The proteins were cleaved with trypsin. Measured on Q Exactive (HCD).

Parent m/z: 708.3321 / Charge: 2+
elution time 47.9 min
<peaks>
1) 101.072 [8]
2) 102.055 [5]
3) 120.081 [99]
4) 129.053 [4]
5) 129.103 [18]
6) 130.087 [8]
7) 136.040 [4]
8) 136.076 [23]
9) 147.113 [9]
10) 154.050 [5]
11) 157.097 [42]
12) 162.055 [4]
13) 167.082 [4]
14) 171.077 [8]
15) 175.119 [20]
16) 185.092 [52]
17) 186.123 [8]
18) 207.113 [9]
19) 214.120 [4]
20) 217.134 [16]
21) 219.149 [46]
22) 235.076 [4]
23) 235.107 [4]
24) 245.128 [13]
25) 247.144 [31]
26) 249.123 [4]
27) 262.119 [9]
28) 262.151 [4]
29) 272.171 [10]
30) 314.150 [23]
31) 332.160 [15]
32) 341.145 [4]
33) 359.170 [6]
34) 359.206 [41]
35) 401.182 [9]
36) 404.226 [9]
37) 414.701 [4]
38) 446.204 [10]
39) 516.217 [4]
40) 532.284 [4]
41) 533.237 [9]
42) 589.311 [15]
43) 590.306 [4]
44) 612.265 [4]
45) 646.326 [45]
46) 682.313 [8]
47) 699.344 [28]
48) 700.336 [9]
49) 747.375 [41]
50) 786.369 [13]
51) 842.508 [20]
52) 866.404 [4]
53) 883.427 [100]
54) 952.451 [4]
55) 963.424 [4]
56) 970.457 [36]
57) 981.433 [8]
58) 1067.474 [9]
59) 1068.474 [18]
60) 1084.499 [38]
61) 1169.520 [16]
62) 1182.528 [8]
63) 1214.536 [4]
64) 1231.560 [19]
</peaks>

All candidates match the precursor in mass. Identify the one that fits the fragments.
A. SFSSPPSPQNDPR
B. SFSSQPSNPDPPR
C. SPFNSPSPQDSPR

It's C: SPFNSPSPQDSPR. The b and y ions that match come to 3 for A, 3 for B and 13 for C.

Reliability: 0.99
Peak labels:
| m/z | ion |
|---|---|
| 883.43 | y8 |
| 120.08 | immonium F |
| 185.09 | b2 |
| 157.10 | a2 |
| 359.21 | y3 |
| 1084.50 | y10 |
| 970.46 | y9 |
| 699.34 | y6 |
| 314.15 | b3-H2O |
| 175.12 | y1 |
| 1231.56 | y11 |
| 217.13 | internal-PF-CO |
| 332.16 | b3 |
| 245.13 | internal-PF |
| 786.37 | y7 |
| 446.20 | b4 |
| 272.17 | y2 |
| 1067.47 | y10-NH3 |
| 533.24 | b5 |
| 262.12 | internal-FN |
| 682.31 | y6-NH3 |
| 101.07 | immonium Q |
| 359.17 | internal-PFN |
| 612.27 | internal-PSPQDS |
| 952.45 | y9-H2O |
| 341.15 | internal-PQD |
| 866.40 | y8-NH3 |
| 1214.54 | y11-NH3 |
| 167.08 | b2-H2O |
| 516.22 | b5-NH3 |